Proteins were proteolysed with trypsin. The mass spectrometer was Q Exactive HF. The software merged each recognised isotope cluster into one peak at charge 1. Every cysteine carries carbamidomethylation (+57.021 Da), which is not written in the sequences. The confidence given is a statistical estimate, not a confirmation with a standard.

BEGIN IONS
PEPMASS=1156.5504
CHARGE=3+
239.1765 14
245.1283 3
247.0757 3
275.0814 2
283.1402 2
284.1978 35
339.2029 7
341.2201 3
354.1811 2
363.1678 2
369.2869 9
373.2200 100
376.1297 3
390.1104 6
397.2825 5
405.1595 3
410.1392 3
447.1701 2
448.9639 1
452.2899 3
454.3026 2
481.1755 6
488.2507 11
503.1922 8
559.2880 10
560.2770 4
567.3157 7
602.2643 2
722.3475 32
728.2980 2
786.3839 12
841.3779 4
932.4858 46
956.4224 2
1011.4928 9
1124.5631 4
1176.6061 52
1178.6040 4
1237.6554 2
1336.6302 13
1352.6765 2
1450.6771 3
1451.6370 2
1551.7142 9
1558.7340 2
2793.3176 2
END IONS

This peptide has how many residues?
It contains 31 residues.

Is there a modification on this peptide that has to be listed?
No, none to report.

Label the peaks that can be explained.
373.2200: y(3), 488.2507: y(4), 559.2880: y(5), 722.3475: y(6), 932.4858: y(8), 1176.6061: y(10), 1336.6302: y(11), 1450.6771: y(12), 1551.7142: y(13), 284.1978: b(3), 397.2825: b(4), 454.3026: b(5), 786.3839: b(8), 1011.4928: b(10), 1124.5631: b(11), 1237.6554: b(12), 1352.6765: b(13), 369.2869: a(4), 245.1283: internal PF, 247.0757: internal DM, 275.0814: internal NC, 339.2029: internal PQL, 341.2201: internal AVIG, 363.1678: internal YAQ, 376.1297: internal TNC, 390.1104: internal GCGD, 405.1595: internal CPF, 410.1392: internal DMY, 452.2899: internal PQLI, 481.1755: internal DMYA, 567.3157: internal PQLID

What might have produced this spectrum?
IAVIGCGDPQLIDMYAQATNCPFPIYADPTR
Match confidence: 0.99

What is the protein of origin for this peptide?
FmHP protein (SMACR_07840, A0A8S8ZLP4), residues 161 to 191.

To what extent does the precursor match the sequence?
We calculate m/z 1156.5526, so the error is -1.9 ppm.

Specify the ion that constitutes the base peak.
For m/z 373.2200, the assignment is y(3): the last 3 residues (PTR), charge 1+.

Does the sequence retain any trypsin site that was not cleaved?
Zero missed sites.